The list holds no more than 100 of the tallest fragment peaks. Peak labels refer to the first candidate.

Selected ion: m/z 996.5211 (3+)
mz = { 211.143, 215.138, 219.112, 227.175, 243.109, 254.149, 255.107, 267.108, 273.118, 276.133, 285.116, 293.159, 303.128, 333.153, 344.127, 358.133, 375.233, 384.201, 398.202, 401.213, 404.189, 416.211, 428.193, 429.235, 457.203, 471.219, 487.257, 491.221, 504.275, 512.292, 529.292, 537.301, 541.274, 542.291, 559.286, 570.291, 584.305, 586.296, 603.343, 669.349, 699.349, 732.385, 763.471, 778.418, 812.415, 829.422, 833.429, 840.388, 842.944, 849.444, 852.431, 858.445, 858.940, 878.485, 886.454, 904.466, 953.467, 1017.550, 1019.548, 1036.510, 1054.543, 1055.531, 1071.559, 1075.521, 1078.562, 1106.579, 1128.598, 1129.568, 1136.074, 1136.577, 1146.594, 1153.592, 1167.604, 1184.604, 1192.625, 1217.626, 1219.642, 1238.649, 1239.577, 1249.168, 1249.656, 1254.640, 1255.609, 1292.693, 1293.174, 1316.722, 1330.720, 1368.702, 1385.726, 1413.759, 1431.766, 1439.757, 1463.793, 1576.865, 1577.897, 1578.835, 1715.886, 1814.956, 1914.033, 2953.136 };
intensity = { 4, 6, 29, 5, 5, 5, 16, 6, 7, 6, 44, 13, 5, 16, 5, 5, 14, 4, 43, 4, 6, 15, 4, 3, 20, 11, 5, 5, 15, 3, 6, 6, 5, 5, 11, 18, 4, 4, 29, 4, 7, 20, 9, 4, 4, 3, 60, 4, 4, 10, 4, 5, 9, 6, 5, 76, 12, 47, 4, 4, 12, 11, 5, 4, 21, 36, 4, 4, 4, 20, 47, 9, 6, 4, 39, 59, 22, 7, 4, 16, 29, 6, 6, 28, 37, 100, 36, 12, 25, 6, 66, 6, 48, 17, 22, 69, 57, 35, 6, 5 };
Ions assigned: 375.233 = y3, 504.275 = y4, 603.343 = y5, 732.385 = y6, 833.429 = y7, 904.466 = y8, 1017.550 = y9, 1146.594 = y10, 1217.626 = y11, 1330.720 = y12, 1431.766 = y13, 1578.835 = y14, 1715.886 = y15, 858.445 = y15++, 1814.956 = y16, 1914.033 = y17, 1078.562 = y19++, 1136.074 = y20++, 1192.625 = y21++, 1249.168 = y22++, 1292.693 = y23++, 219.112 = b2, 276.133 = b3, 404.189 = b4, 491.221 = b5, 829.422 = b15++, 1128.598 = b21++, 487.257 = y4-NH3, 886.454 = y8-H2O, 1129.568 = y10-NH3, 1413.759 = y13-H2O, 849.444 = y15-H2O++, 586.296 = b6-H2O, 1254.640 = b12-H2O, 1255.609 = b12-NH3, 1184.604 = b22-NH3++, 215.138 = internal-TL, 227.175 = internal-IL, 243.109 = internal-NQ, 255.107 = internal-GQS-H2O, 273.118 = internal-GQS, 333.153 = internal-FGQ, 358.133 = internal-DNQ, 384.201 = internal-VHF, 429.235 = internal-SILD, 457.203 = internal-DNQV, 471.219 = internal-LDNQ, 858.940 = y15++ isotope
Peptide: AFGQSILDNQVVHFTLAELATEVESLR [99%]
Theoretical neutral mass: 2986.5400 Da
Precursor error: +0.5 ppm
Organism: Mytilus edulis

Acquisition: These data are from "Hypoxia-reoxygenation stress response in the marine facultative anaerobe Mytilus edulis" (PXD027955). The material is from Mytilus edulis. Recorded for this sample: material: digestive gland mitochondria; extract: phosphoprotein enrichment; treatment: hypoxia-reoxygenation (10 min anoxia, 15 min reoxygenation). Proteolytic enzyme: trypsin. Instrument of acquisition: Q Exactive.